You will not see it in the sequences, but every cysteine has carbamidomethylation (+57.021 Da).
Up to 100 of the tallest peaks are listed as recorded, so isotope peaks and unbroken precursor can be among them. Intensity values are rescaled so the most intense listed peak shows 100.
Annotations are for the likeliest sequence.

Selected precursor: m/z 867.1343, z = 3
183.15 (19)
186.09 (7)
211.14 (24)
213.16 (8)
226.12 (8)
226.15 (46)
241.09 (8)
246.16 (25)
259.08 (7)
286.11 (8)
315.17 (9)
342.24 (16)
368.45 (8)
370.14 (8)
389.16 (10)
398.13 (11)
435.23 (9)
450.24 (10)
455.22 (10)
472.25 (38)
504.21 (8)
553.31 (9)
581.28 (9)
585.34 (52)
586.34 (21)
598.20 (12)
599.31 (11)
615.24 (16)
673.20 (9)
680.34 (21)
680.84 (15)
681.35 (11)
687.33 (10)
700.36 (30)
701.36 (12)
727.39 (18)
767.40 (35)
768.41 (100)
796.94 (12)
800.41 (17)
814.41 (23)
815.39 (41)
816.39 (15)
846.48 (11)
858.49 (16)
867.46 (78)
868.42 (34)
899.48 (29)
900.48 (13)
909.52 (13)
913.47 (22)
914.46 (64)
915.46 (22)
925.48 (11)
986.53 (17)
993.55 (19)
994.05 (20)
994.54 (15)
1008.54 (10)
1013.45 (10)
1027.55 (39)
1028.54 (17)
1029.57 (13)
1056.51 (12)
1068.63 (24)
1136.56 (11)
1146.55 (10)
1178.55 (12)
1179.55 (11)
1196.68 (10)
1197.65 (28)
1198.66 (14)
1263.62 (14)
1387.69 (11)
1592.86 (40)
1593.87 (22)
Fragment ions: 585.34 = y11++; 899.48 = b9+; 1068.63 = y10+; 913.47 = b19-NH3++; 680.34 = b14++; 800.41 = b8+; 986.53 = b10+; 858.49 = y8+; 342.24 = y3+; 680.84 = b14++ 13C; 900.48 = b9+ 13C; 1056.51 = b22-H2O++; 599.31 = int(PLTTDA); 681.35 = b14++ 13C2; 450.24 = b9++; 687.33 = b7+; 315.17 = b3+
ID: KADGSLDLVSTSNAATPLTTDAKPLL
Probability: 0.90
PTMs: none
Chemical formula: C112H191N29O41
Error: +2.2 ppm
Explained intensity: 21%
Cleavages seen: 10 of 25
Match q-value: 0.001
Protein: Superoxide dismutase (sodB, Q1LR01)
Specificity: one end was not made by the enzyme
Order not fixed by the main ion series: K1-D3, G4-D7, T11-A14, P17-L18, T19-K23, P24-L26

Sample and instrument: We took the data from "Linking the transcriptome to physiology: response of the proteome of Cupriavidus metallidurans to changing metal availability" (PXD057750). Sample from Cupriavidus metallidurans CH34. Protease for the digest: trypsin. The instrument was Orbitrap Exploris 480, and the fragmentation method was HCD.